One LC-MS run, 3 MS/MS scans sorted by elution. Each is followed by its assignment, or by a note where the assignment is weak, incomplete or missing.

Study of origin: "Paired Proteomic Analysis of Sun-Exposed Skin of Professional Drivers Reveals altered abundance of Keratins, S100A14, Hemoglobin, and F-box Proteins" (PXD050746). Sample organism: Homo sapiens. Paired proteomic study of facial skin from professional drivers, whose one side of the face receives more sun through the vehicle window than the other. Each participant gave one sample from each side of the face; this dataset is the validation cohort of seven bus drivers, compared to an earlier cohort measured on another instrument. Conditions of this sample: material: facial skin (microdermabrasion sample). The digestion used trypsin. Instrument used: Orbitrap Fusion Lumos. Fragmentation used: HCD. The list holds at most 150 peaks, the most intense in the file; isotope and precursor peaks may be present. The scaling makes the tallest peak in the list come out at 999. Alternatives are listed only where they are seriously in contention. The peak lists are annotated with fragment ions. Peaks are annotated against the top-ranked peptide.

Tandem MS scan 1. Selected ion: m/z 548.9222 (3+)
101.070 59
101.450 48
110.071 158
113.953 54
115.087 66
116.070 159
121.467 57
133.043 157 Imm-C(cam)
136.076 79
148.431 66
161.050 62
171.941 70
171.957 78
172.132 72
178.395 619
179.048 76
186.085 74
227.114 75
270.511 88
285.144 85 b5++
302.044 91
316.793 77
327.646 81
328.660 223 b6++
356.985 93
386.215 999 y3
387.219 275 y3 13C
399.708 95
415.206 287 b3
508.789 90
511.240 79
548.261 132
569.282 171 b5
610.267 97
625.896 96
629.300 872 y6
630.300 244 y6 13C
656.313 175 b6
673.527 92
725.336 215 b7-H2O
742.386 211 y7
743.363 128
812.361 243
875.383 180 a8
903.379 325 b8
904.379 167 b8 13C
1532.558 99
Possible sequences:
  [Carbamidomethyl]-SRNPGSSC[Carbamidomethyl]IGADPNR | 35%
  something unlisted | 65%

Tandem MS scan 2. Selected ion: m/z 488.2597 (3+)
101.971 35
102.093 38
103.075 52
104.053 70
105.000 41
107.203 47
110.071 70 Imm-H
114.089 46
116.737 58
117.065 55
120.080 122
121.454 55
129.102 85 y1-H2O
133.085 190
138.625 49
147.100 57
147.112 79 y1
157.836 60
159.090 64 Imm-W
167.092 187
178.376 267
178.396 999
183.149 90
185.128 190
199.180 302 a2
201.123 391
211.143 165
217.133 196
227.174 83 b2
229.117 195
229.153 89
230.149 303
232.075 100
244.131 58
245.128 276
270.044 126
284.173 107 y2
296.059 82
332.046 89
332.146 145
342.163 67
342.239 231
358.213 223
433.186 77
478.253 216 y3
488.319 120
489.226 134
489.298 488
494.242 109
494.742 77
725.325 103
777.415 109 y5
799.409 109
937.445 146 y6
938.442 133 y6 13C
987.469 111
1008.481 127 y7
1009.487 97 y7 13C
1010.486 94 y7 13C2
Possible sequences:
  LLDIAC[Carbamidomethyl]WIH[Carbamidomethyl]HK | 70%
  something unlisted | 30%

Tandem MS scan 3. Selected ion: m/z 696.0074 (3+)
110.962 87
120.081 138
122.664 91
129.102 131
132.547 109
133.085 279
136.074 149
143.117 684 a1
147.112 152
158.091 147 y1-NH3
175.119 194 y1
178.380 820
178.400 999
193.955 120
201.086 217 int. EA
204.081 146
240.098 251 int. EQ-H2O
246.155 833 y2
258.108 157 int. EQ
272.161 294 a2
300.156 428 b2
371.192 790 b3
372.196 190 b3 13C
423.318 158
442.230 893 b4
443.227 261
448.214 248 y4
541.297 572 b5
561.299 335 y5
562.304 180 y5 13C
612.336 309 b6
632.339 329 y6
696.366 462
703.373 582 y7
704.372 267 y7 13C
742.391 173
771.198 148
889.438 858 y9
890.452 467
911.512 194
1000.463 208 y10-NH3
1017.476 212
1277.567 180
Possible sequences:
  [Carbamidomethyl]-LEAAVAEAEQQGEAALSDAR | 75%
  something unlisted | 25%